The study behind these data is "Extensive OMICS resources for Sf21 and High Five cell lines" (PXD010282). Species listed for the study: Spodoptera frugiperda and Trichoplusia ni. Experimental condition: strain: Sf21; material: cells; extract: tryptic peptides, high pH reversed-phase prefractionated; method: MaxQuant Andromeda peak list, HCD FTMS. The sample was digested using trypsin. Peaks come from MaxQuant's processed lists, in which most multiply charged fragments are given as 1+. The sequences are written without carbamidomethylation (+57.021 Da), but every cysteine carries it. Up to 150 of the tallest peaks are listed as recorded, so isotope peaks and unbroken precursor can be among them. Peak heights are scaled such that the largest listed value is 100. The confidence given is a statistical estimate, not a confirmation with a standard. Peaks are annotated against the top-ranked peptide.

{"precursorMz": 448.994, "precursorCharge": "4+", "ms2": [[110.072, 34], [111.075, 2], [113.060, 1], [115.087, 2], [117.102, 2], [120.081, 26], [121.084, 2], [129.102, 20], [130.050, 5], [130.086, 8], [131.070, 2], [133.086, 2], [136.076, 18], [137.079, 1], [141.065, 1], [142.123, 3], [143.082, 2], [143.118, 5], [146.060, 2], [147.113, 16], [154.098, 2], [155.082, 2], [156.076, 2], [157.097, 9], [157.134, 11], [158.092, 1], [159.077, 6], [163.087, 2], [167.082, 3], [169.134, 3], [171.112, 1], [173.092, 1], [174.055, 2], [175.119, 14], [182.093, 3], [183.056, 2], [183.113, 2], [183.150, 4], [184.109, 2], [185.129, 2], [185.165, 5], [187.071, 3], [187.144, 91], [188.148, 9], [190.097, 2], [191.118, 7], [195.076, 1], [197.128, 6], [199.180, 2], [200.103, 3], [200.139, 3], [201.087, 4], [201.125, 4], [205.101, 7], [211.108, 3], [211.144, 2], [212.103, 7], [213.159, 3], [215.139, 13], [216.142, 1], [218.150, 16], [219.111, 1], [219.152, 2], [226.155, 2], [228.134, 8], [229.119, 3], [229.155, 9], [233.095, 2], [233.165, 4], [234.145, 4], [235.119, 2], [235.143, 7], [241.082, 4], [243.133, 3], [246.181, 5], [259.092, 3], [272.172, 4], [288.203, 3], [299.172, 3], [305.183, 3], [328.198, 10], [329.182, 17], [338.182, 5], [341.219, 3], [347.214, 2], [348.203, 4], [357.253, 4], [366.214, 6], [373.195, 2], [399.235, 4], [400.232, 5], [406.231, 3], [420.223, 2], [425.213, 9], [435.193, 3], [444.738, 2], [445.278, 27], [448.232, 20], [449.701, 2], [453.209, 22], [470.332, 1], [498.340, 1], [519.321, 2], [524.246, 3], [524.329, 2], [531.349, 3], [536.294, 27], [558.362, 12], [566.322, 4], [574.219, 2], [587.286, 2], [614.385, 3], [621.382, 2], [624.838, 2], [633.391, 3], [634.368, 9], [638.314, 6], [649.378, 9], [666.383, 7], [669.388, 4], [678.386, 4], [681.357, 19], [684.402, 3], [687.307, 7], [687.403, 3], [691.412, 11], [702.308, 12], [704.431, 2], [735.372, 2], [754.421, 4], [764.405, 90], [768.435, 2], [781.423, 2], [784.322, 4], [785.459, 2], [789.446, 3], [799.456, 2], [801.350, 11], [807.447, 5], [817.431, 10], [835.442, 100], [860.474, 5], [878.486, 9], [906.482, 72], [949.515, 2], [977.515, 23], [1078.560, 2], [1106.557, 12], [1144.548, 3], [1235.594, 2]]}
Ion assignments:
  147.113 y1 +K
  218.150 y2 +A
  445.278 y4 +VQ
  558.362 y5 +L
  687.403 y6 +E
  399.235 b3 +RLE
  536.294 b4 +H
  649.378 b5 +I
  764.405 b6 +D
  835.442 b7 +A
  906.482 b8 +A
  977.515 b9 +A
  1106.557 b10 +E
  1235.594 b11 +E
  129.102 y1-H2O
  130.086 y1-NH3
  200.139 y2-H2O
  201.125 y2-NH3
  328.198 y3-H2O
  329.182 y3-NH3
  669.388 y6-H2O
  191.118 b3-H2O++
  817.431 b7-H2O
  621.382 a5
  807.447 a7
  878.486 a8
  949.515 a9
  1078.560 a10
  444.738 prec-NH3++++
  115.087 int AA-CO
  143.082 int AA
  159.077 int DA-CO
  173.092 int AE-CO
  185.165 int LV-CO
  187.071 int DA
  200.103 int QA
  201.087 int AE
  213.159 int LV
  215.139 int LE-CO
  228.134 int VQ
  229.119 int ID
  241.082 int EE-H2O
  243.133 int LE
  259.092 int EE
  299.172 int VQA
  341.219 int LVQ
  110.072 imm(H)
  111.075 imm(H) isotope
  216.142 int LE-CO isotope
  219.152 y2 isotope
Peptide call: RLEHIDAAAEELVQAK
Est. probability: 99%
Molecular formula: C77H129N23O26; Calculated monoisotopic mass: 1791.9479 Da; Cleavages seen: 12 of 15; Protein match: Spectrin beta chain, non-erythrocytic 1 (LOC118278469, A0A9R0E5Y1); Position in protein: 1063-1078; Observed mass: 1791.947 Da